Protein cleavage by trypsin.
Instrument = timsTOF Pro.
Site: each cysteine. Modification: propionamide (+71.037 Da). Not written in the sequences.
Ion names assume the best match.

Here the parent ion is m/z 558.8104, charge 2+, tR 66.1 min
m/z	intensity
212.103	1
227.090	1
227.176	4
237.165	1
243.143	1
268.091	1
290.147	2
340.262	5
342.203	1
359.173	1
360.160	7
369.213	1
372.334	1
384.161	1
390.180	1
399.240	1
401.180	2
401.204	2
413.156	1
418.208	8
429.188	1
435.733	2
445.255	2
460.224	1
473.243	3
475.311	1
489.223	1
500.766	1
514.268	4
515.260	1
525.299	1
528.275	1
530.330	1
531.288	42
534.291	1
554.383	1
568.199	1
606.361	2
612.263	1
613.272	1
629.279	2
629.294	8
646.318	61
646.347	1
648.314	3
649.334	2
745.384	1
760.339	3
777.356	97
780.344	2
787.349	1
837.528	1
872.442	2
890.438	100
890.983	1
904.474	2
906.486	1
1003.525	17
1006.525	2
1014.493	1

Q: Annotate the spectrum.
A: 290.15 [y_2], 418.21 [y_3], 531.29 [y_4], 646.32 [y_5], 777.36 [y_6], 890.44 [y_7], 1003.53 [y_8], 227.18 [b_2], 340.26 [b_3], 401.18 [y_3-17], 514.27 [y_4-17], 629.29 [y_5-17], 760.34 [y_6-17], 872.44 [y_7-18], 360.16 [int LMD], 473.24 [int LLMD]

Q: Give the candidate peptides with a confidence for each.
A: LLLMDLQDR
Confidence in the match: 0.99

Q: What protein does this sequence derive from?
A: NADP-dependent malic enzyme (ME1, P48163), residues 73 to 81.

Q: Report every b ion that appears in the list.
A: b2 and b3.

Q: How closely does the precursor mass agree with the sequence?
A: By calculation the m/z is 558.8077, which means an error of +4.8 ppm.